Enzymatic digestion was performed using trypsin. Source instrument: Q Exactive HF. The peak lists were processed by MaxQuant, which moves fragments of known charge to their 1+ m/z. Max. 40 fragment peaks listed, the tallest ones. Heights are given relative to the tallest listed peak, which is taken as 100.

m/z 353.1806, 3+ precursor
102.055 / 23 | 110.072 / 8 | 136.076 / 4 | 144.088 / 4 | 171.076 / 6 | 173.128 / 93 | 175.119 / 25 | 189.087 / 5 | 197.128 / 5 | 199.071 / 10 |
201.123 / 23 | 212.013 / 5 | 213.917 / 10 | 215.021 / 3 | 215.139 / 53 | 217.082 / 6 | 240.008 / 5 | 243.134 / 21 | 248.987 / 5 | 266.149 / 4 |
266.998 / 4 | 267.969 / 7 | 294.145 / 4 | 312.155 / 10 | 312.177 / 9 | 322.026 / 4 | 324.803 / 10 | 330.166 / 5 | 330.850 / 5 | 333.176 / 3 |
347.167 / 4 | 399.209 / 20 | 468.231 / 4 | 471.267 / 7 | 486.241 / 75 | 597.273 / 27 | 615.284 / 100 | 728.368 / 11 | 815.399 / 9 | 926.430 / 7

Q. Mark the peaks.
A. y1 +R at 175.119; y2 +H at 312.177; y3 +S at 399.209; y4 +S at 486.241; y5 +E at 615.284; y6 +L at 728.368; y7 +S at 815.399; b2 +LE at 243.134; b3 +S at 330.166; y4-H2O at 468.231; y5-H2O at 597.273; y8-H2O at 926.430; b3-H2O at 312.155; a2 at 215.139; int. SL-CO at 173.128; int. ES-CO at 189.087; int. ES-H2O at 199.071; int. SL at 201.123; int. ES at 217.082; immonium E at 102.055; immonium H at 110.072

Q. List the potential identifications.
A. LESLESSHR (confidence 99%)

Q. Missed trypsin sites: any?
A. The peptide contains none.

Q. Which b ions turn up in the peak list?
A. b2 and b3.

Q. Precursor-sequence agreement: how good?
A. Theoretical m/z = 353.1806, thus error = 0.0 ppm.

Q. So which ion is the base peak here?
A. Ion: y5. m/z: 615.284. Corresponds to the last 5 residues (ESSHR), charge 1+.